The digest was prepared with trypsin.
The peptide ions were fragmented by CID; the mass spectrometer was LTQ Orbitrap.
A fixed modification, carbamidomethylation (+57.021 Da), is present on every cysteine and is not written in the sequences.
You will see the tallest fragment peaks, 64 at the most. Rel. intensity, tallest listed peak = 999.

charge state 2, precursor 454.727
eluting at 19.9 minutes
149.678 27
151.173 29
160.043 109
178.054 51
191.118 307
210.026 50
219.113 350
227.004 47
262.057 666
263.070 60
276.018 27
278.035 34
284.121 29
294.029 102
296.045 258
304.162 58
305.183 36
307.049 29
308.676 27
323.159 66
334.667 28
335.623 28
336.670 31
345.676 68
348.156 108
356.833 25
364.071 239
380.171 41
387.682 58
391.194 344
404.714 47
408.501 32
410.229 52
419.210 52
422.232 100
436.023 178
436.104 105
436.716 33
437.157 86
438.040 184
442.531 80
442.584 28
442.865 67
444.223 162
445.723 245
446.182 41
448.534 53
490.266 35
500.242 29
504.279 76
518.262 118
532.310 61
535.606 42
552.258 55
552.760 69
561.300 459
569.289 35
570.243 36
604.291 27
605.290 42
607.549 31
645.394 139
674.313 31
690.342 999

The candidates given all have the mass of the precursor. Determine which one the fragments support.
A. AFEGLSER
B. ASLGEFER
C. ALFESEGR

Chosen: A (AFEGLSER).

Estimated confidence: very strong, 99%
Peak assignments: 191.118: a2, 219.113: b2, 304.162: y2, 336.670: y6-H2O++, 345.676: y6++, 348.156: b3, 391.194: y3, 419.210: y7++, 445.723: precursor-H2O++, 490.266: a5, 504.279: y4, 518.262: b5, 561.300: y5, 605.290: b6, 690.342: y6